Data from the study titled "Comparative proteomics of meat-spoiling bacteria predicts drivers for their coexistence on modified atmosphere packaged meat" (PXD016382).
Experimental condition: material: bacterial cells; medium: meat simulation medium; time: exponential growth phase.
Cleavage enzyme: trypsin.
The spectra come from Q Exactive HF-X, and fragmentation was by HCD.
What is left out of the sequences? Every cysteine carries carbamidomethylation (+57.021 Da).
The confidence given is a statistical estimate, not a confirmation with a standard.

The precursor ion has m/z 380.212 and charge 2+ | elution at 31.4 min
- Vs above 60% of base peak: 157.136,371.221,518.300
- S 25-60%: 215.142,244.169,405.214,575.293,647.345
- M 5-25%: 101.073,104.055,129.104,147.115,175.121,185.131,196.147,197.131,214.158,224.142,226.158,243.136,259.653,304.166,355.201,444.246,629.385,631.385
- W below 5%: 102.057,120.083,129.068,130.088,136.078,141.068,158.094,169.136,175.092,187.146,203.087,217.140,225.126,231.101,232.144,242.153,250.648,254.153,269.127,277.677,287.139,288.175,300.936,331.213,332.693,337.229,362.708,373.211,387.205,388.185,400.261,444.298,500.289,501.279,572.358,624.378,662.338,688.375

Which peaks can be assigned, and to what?
147.12 → y1 +K
244.17 → y2 +P
373.21 → y3 +E
444.25 → y4 +A
575.29 → y5 +M
688.38 → y6 +L
185.13 → b2 +AL
387.21 → b4 +MA
129.10 → y1-H2O
130.09 → y1-NH3
226.16 → y2-H2O
355.20 → y3-H2O
157.14 → a2
288.18 → a3
102.06 → immonium E
104.06 → immonium M

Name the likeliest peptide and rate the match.
ALMAEPK
P(correct): 99%